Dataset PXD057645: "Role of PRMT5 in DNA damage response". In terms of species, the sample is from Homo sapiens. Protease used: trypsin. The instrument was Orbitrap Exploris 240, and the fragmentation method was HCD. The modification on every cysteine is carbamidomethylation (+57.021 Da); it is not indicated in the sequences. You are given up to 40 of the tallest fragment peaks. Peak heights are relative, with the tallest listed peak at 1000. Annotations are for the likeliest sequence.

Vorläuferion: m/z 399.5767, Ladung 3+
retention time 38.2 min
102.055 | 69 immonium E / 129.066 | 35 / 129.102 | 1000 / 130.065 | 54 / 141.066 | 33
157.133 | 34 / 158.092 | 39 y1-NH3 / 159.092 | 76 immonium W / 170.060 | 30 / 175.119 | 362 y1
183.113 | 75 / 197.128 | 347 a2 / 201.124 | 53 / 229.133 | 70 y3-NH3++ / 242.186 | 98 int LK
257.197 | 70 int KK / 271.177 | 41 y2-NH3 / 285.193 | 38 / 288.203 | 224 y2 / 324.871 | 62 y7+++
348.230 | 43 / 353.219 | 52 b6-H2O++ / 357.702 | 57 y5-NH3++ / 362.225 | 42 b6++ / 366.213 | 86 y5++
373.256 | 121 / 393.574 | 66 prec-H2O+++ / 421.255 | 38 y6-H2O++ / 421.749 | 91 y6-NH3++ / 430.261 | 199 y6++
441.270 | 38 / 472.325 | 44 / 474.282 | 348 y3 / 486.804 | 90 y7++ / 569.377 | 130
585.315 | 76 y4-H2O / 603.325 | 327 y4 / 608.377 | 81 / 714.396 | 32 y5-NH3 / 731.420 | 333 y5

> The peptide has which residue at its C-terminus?
Arginine, symbol R.

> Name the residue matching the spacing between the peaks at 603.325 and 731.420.
Delta = 128.095; match: lysine (K) (residue mass 128.095).

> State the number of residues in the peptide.
Residues: 9.

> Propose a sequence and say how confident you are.
[Gln->pyro-Glu]-QLLKKEWLR [very strong, 99%]